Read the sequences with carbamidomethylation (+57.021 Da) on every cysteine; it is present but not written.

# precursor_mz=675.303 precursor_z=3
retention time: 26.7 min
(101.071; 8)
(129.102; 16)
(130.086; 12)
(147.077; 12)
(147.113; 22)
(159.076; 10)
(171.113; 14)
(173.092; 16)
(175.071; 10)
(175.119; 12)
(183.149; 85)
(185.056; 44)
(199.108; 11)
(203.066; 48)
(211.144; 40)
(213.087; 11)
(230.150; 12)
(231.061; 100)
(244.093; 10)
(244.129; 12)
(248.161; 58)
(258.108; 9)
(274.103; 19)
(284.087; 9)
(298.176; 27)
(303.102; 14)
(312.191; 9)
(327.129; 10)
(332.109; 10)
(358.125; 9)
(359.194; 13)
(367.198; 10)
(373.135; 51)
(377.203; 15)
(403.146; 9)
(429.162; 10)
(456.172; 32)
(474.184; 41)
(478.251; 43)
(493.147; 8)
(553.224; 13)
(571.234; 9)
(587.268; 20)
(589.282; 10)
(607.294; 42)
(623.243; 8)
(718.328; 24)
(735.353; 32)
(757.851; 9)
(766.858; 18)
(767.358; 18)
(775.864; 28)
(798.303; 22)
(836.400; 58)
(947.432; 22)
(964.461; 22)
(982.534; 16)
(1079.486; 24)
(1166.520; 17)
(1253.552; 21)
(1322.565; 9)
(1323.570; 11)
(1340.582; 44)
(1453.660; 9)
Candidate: DDAATPLSSSDQTQETETK
Est. probability: 99%
Mods: none
Calculated monoisotopic mass: 2022.8866 Da
Explained intensity: 85%
Bonds covered: 16 of 18
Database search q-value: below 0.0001
Protein: (thale cress) hypothetical protein (AXX17_At1g48980, A0A178W6Q7)
Residues: 59-77
Neutral mass: 2022.887 Da
Annotated peaks:
(101.071; 8) imm Q
(129.102; 16) y1-H2O
(130.086; 12) y1-NH3
(147.077; 12) internal-SS-CO
(147.113; 22) y1
(159.076; 10) none
(171.113; 14) internal-TP-CO
(173.092; 16) internal-AT
(175.071; 10) internal-SS
(175.119; 12) none
(183.149; 85) internal-PL-CO
(185.056; 44) none
(199.108; 11) internal-TP
(203.066; 48) a2
(211.144; 40) internal-PL
(213.087; 11) none
(230.150; 12) y2-H2O
(231.061; 100) b2
(244.093; 10) internal-DQ
(244.129; 12) internal-AAT
(248.161; 58) y2
(258.108; 9) internal-QE
(274.103; 19) a3
(284.087; 9) b3-H2O
(298.176; 27) internal-PLS
(303.102; 14) none
(312.191; 9) internal-TPL
(327.129; 10) none
(332.109; 10) none
(358.125; 9) none
(359.194; 13) y3-H2O
(367.198; 10) none
(373.135; 51) b4
(377.203; 15) y3
(403.146; 9) none
(429.162; 10) none
(456.172; 32) b5-H2O
(474.184; 41) b5
(478.251; 43) y4
(493.147; 8) none
(553.224; 13) b6-H2O
(571.234; 9) b6
(587.268; 20) internal-PLSSSD
(589.282; 10) y5-H2O
(607.294; 42) y5
(623.243; 8) none
(718.328; 24) y6-NH3
(735.353; 32) y6
(757.851; 9) none
(766.858; 18) y14-H2O++
(767.358; 18) y14-H2O++ isotope
(775.864; 28) y14++
(798.303; 22) none
(836.400; 58) y7
(947.432; 22) y8-NH3
(964.461; 22) y8
(982.534; 16) none
(1079.486; 24) y9
(1166.520; 17) y10
(1253.552; 21) y11
(1322.565; 9) y12-H2O
(1323.570; 11) y12-H2O isotope
(1340.582; 44) y12
(1453.660; 9) y13

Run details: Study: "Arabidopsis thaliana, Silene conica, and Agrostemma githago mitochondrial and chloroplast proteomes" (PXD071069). Conditions of this sample: organism: Arabidopsis thaliana; strain: Col-0; material: purified chloroplasts from rosette leaves; time: about 9 weeks after sowing; medium: potting mix, short day (10 h light); extract: PreOmics iST lysis, S-trap tryptic digest. The enzyme used for digestion was trypsin. Instrument: Q Exactive HF; fragmentation: HCD.